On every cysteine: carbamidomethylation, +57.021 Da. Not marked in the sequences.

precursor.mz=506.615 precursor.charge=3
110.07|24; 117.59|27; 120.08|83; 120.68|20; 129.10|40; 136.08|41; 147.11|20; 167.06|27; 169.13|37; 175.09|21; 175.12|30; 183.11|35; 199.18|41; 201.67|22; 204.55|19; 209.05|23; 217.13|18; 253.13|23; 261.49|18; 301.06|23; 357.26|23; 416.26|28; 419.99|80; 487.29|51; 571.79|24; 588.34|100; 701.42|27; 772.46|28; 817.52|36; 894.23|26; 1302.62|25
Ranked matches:
  LLTDTMAALTAQLR (90%)
Formula: C65H116N18O21S; Calculated monoisotopic mass: 1516.8283 Da; Bonds covered: 6 of 13; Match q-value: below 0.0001; Neutral mass: 1516.823 Da
Fragment ions: {"175.12": "y1", "199.18": "a2", "416.26": "y3", "487.29": "y4", "588.34": "y5", "701.42": "y6", "772.46": "y7"}

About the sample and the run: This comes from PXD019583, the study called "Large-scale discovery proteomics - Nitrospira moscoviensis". Sample: Nitrospira moscoviensis. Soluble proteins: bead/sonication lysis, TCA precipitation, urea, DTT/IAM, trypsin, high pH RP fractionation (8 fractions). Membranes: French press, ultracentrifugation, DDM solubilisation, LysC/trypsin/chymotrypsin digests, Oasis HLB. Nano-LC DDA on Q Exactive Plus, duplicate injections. Conditions of this sample: run type: fraction series; strain: M-1; genome: NZ_CP011801.1; material: cells; medium: NOB mineral salts medium with nitrite; setting: membrane bioreactor, steady state; extract: soluble protein fraction, high pH reversed-phase fractionated; fraction: high pH fraction 8. For digestion, trypsin was used.